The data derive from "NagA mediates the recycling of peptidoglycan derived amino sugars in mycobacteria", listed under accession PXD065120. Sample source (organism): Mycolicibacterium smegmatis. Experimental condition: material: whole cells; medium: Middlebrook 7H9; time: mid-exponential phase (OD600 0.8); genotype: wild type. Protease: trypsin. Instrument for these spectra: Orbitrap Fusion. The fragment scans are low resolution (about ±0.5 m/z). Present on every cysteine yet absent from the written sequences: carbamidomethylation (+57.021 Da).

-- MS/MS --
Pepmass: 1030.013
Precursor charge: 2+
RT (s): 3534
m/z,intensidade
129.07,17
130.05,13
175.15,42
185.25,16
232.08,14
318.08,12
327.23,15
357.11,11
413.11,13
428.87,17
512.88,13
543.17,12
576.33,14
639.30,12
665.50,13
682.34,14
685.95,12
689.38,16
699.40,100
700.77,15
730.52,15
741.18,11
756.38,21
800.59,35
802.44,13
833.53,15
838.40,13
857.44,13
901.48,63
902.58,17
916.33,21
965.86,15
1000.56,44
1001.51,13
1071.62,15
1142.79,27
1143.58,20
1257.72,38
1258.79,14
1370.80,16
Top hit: ITTDEEIDAAVTTPPQTTR
Chance of being right: 0.99
Lower-ranked matches: none in contention
Modifications: none
Formula: C86H143N23O35
Protein: Pup--protein ligase (pafA, A0QZ42)
Position in protein: 379-397
Taxon: Mycolicibacterium smegmatis
Neutral mass: 2058.011 Da
Order not fixed by the main ion series: I1-E6, P14-T18
Assignments: 175.15: y1; 699.40: y6; 800.59: y7; 901.48: y8; 1000.56: y9; 1071.62: y10; 1142.79: y11; 1257.72: y12; 1370.80: y13; 685.95: y13(2+); 689.38: b6; 802.44: b7; 682.34: y6-NH3; 413.11: b4-H2O; 902.58: y8 isotope; 1001.51: y9 isotope; 1258.79: y12 isotope